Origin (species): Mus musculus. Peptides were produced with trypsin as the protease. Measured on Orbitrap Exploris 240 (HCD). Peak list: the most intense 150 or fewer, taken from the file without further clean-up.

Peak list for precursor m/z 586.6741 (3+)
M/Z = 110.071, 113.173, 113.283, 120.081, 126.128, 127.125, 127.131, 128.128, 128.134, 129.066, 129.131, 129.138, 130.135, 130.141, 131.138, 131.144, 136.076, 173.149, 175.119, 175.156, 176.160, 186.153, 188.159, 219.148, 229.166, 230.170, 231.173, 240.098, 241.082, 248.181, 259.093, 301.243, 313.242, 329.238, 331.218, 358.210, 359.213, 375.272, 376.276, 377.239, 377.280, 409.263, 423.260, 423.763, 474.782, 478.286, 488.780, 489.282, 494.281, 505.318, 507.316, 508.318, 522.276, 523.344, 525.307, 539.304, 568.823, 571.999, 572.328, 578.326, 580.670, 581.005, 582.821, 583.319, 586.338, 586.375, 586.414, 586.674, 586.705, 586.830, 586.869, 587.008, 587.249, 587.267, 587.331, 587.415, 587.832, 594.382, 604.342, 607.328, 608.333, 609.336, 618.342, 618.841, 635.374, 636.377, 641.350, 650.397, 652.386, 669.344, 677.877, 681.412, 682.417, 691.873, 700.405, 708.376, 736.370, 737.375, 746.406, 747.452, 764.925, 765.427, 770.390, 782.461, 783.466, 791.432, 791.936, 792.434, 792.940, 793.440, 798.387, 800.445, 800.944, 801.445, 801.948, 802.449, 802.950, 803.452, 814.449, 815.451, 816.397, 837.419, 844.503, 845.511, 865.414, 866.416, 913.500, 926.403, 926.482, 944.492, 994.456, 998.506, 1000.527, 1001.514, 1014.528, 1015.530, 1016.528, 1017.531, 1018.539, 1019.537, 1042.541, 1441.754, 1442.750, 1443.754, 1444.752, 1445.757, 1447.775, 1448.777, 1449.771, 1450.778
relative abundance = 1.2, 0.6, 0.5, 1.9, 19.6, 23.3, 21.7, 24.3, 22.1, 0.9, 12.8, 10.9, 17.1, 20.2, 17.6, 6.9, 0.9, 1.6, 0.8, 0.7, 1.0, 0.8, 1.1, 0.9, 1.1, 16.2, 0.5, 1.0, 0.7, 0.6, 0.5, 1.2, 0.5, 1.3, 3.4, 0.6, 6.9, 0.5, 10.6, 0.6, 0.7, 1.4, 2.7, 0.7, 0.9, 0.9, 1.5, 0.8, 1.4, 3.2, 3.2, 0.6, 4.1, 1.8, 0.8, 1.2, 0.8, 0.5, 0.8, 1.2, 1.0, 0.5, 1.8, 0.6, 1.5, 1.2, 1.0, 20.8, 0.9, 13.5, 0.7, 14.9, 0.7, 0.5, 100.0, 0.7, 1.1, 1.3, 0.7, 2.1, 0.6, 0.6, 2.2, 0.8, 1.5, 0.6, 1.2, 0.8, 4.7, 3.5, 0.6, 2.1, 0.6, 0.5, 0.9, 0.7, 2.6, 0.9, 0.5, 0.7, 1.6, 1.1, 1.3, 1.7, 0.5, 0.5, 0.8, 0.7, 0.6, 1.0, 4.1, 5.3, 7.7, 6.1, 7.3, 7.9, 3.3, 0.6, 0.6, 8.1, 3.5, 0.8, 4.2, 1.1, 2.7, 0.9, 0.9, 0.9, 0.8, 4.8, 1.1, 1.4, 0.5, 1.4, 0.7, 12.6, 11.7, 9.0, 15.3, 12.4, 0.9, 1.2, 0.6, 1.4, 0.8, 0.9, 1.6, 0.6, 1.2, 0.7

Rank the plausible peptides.
(+229.16)-EK(+229.16)EMTSAFK(+229.16)
Match probability: 0.99
Other candidates: n/a

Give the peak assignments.
imm(F) = 120.081 | tag reporter = 126.128 | tag reporter = 127.125 | tag reporter = 127.131 | tag reporter = 128.128 | tag reporter = 128.134 | tag reporter = 129.131 | tag reporter = 129.138 | tag reporter = 130.135 | tag reporter = 130.141 | tag reporter = 131.138 | tag reporter = 131.144 | intact tag = 230.170 | intact tag M+1 = 231.173 | a1 = 331.218 | b1 = 359.213 | y1 = 376.276 | y1 M+1 = 377.280 | b3++ = 423.260 | b3++ M+1 = 423.763 | b4++ = 488.780 | b4++ M+1 = 489.282 | y2 = 523.344 | b5++ = 539.304 | prec-H2O+++ = 580.670 | prec-H2O+++ M+1 = 581.005 | b6++ = 582.821 | b6++ M+1 = 583.319 | prec+++ = 586.674 | y3 = 594.382 | b7++ = 618.342 | b7++ M+1 = 618.841 | y4 = 681.412 | y4 M+1 = 682.417 | b8++ = 691.873 | y8++ = 700.405 | y5 = 782.461 | y5 M+1 = 783.466 | y6 = 913.500 | y7 = 1042.541

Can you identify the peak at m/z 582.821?
The peak at m/z 582.821 is b6++: the first 6 residues (EKEMTS), charge 2+.

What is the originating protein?
Methylcrotonoyl-CoA carboxylase subunit alpha, mitochondrial (Mccc1, Q99MR8), residues 515 to 523.

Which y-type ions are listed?
y1, y2, y3, y4, y5, y6, y7 and y8.